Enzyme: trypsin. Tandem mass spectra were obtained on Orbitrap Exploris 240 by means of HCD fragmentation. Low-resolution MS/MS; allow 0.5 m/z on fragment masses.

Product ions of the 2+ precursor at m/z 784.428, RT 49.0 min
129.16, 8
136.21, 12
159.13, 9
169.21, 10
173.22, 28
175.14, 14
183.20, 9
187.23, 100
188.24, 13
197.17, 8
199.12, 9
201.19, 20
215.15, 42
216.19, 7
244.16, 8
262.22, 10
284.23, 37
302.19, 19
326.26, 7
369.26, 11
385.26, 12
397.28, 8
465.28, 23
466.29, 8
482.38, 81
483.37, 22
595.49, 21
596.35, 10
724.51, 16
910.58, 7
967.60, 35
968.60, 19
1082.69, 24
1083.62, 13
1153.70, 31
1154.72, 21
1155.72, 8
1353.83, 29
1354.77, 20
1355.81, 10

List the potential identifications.
TISIADGWELPPLR
Posterior probability: 99%
Other candidates: n/a

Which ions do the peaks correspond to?
159.13 imm(W), 175.14 y1, 187.23 a2, 197.17 b2-H2O, 215.15 b2, 284.23 b3-H2O, 302.19 b3, 385.26 y3, 397.28 b4-H2O, 465.28 y4-NH3, 466.29 y4-NH3 M+1, 482.38 y4, 483.37 y4 M+1, 595.49 y5, 596.35 y5 M+1, 724.51 y6, 910.58 y7, 967.60 y8, 968.60 y8 M+1, 1082.69 y9, 1083.62 y9 M+1, 1153.70 y10, 1154.72 y10 M+1, 1353.83 y12, 1354.77 y12 M+1

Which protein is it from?
PRA1 family protein (410130, A0A7M7GAF2), residues 4 to 17.

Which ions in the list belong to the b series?
b2 and b3.

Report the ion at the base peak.
The ion a2 gives the peak at m/z 187.23; it corresponds to the first 2 residues (TI), charge 1+, minus CO.